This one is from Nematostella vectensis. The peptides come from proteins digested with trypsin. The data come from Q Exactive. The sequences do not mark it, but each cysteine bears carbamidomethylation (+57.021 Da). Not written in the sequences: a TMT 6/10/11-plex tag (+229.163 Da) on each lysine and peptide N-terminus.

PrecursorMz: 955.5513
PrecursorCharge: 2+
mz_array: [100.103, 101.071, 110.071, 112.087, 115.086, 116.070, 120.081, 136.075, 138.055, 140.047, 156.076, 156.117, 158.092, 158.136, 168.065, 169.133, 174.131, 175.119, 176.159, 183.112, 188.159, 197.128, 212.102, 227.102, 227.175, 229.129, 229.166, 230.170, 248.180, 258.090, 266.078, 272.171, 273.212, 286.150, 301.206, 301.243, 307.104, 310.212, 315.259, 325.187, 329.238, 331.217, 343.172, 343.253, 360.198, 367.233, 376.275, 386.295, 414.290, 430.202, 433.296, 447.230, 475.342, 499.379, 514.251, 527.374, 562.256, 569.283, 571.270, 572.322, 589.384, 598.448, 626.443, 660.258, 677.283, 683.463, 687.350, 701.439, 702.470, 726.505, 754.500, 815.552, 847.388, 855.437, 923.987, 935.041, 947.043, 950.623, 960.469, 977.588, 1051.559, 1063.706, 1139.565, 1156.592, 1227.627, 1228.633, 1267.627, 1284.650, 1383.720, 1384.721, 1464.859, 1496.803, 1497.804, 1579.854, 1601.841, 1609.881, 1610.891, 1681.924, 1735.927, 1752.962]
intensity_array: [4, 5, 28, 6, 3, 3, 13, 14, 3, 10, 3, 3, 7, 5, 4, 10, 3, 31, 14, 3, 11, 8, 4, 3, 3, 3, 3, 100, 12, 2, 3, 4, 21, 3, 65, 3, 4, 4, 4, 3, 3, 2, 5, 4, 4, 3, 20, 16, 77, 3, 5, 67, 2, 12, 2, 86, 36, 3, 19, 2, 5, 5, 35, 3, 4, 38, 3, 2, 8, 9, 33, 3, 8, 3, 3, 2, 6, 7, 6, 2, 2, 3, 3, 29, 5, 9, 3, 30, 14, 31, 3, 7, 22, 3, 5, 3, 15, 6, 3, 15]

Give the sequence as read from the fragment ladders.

The precursor at m/z 955.5513, charge 2+, has a neutral mass of 1909.088 Da.

In the y series, reading runs from the C-terminus and begins at water plus a proton (19.018):
y1 175.119: +156.101 = R
y? 360.198: +185.079 = a gap that could be A + N, or G + Q
y? 447.230: +87.032 = S
y? 562.256: +115.026 = D
y? 677.283: +115.027 = a gap consistent with D
y? 847.388: +170.105 = a gap that could be A + V, or G + L/I
y? 960.469: +113.081 = L/I
y? 1156.592: +196.123 = a gap that could be P + V
y? 1227.627: +71.035 = A
y? 1284.650: +57.023 = G
y? 1383.720: +99.070 = V
y? 1496.803: +113.083 = L/I
y? 1609.881: +113.078 = L/I
Final y -> MH+: 300.21 = A with the terminal +229.16

b-ion ladder, read starting at the N-terminus, from a single proton (1.007):
b1 301.206: +300.199 = A with the terminal +229.16
b2 414.290: +113.084 = L/I
b3 527.374: +113.084 = L/I
b4 626.443: +99.069 = V
b5 683.463: +57.020 = G
b6 754.500: +71.037 = A
b8 950.623: +196.123 = a gap that could be P + V
b9 1063.706: +113.083 = L/I

These singly charged ions give only part of the sequence: ALLVGA<196.123>L<170.105><115.027>DS<185.079>R. L = Leu or Ile.

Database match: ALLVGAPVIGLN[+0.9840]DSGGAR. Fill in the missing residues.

Gap 196.123 -> PV (196.121)
Gap 170.105 -> GL (170.106)
Gap 115.027 -> N[+0.9840] (115.027)
Gap 185.079 -> GGA (185.080)
Its calculated mass is 1909.084 Da, and the precursor gives 1909.088.

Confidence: almost certain, 99%
Peak annotations:
* 175.119 = y1
* 360.198 = y4
* 447.230 = y5
* 562.256 = y6
* 677.283 = y7
* 847.388 = y9
* 960.469 = y10
* 1156.592 = y12
* 1227.627 = y13
* 1284.650 = y14
* 1383.720 = y15
* 1496.803 = y16
* 1609.881 = y17
* 301.206 = b1
* 414.290 = b2
* 527.374 = b3
* 626.443 = b4
* 683.463 = b5
* 754.500 = b6
* 950.623 = b8
* 1063.706 = b9
* 158.092 = y1-NH3
* 229.129 = y2-NH3
* 286.150 = y3-NH3
* 343.172 = y4-NH3
* 430.202 = y5-NH3
* 660.258 = y7-NH3
* 1139.565 = y12-NH3
* 1267.627 = y14-NH3
* 273.212 = a1
* 386.295 = a2
* 499.379 = a3
* 598.448 = a4
* 726.505 = a6
* 169.133 = PV-CO internal
* 197.128 = PV internal
* 227.175 = LL internal
* 310.212 = PVI internal
* 325.187 = VGAP internal
* 367.233 = PVIG internal
* 112.087 = imm R-NH3
* 230.170 = whole tag